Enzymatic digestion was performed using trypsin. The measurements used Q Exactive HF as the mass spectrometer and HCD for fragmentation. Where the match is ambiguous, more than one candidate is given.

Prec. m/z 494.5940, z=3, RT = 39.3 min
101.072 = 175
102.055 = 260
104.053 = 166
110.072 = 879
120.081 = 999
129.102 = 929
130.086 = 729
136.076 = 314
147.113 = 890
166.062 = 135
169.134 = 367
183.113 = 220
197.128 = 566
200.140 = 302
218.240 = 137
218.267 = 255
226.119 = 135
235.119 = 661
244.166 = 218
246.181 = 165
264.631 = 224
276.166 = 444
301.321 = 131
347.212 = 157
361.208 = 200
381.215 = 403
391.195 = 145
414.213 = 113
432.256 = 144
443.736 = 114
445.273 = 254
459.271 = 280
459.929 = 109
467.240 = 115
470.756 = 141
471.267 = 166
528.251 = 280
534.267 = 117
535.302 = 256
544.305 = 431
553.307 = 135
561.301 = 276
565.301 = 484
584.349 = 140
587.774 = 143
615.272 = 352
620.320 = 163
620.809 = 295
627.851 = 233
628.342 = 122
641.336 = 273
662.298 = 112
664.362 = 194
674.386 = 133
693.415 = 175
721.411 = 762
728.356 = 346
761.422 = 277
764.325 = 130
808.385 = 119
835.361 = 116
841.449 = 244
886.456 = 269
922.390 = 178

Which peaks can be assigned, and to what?
y1+ at 147.113 | y3+ at 432.256 | y4+ at 561.301 | y5+ at 674.386 | y7+ at 886.456 | y7++ at 443.736 | y9++ at 565.301 | b7+ at 808.385 | y1-H2O+ at 129.102 | y1-NH3+ at 130.086 | y10-H2O++ at 620.320 | y10-NH3++ at 620.809 | a2+ at 197.128 | imm(Q) at 101.072 | imm(E) at 102.055

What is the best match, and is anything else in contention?
[-17.0265]-QLQDKPDLEERK
Match confidence: probable
Probably co-isolated: NLSRIHPVSTMVK, 3+, precursor 494.61. Ions: y2+ at 246.181 | b4+ at 471.267 | b5+ at 584.349 | b6+ at 721.411 | y7+ at 761.422